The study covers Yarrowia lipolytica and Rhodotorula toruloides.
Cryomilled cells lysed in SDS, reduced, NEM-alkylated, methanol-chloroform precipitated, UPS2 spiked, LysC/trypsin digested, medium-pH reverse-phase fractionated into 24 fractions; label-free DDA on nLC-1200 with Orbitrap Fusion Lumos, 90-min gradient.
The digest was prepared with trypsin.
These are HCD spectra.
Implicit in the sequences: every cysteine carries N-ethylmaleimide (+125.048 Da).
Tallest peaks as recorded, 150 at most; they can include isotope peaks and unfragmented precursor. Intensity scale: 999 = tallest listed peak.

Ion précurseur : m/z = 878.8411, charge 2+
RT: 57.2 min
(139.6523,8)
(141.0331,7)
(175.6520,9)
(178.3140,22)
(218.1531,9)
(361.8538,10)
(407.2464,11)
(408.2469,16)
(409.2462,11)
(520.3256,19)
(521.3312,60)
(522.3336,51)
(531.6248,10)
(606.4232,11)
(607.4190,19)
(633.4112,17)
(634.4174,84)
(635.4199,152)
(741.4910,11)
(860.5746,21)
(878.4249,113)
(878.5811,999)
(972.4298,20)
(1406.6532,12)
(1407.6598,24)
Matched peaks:
218.1531 y2
972.4298 y7
Possible sequences:
- CCAAADPHECYAK, probability 60%
- something unlisted, probability 40%